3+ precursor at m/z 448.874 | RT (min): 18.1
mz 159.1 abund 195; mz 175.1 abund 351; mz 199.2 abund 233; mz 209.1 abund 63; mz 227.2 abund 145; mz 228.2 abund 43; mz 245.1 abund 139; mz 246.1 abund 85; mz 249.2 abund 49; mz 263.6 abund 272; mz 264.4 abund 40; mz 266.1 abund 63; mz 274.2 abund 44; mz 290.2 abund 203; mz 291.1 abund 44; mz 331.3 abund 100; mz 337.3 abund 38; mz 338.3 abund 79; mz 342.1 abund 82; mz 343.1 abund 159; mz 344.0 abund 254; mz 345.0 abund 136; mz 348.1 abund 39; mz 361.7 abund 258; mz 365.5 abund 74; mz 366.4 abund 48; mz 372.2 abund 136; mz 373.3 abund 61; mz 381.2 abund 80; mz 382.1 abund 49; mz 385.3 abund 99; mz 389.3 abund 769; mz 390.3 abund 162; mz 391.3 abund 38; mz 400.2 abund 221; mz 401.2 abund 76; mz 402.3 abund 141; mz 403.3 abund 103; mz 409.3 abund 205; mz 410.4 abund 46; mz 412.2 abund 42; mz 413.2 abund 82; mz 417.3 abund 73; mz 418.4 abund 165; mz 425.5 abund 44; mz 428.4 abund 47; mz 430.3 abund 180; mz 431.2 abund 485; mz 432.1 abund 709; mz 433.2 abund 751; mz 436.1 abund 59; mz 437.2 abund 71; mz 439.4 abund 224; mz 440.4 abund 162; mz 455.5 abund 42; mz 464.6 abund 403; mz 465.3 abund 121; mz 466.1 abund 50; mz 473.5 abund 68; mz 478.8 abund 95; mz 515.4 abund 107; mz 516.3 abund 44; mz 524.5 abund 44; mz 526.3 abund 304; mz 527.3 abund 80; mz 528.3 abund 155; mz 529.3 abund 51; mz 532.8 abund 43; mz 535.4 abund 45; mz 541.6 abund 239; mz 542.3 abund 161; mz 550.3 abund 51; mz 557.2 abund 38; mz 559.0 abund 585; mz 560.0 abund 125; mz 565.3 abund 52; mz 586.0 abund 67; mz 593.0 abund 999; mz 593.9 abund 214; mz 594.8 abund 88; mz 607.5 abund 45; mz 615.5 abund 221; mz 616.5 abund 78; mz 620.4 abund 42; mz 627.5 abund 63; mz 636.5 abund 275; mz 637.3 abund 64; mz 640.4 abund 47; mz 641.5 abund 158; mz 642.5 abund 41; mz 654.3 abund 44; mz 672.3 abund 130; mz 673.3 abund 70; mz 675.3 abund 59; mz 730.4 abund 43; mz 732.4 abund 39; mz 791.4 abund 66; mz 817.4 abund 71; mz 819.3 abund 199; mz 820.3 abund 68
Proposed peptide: [Formyl]-YAHQSGFHVDR - 0.85
Monoisotopic mass: 1343.6007 Da
Bonds covered: 8 of 10
Precursor neutral mass: 1343.600 Da
Fragment matches: 175.1 is y1+, 290.2 is y2+, 389.3 is y3+, 526.3 is y4+, 730.4 is y6+, 817.4 is y7+, 409.3 is y7++, 400.2 is b3+, 672.3 is b6+, 819.3 is b7+, 478.8 is b8++, 245.1 is b2-H2O+, 654.3 is b6-H2O+, 372.2 is a3+ or y3-NH3+, 528.3 is b4+ or b9++, 390.3 is y3+ M+1, 527.3 is y4+ M+1, 673.3 is b6+ M+1, 820.3 is b7+ M+1

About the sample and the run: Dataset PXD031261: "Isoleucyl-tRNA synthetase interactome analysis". The sample is from Homo sapiens. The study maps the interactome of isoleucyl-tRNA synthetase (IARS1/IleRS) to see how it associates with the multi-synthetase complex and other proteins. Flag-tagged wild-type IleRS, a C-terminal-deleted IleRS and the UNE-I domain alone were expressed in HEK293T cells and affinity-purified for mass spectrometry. Sample details: strain: HEK293T; material: cells; extract: anti-Flag affinity purification eluate, in-gel tryptic digest. Cleaved with trypsin. Instrument used: Orbitrap Fusion Lumos. Fragmentation used: CID. The fragment scans are low resolution (about ±0.5 m/z).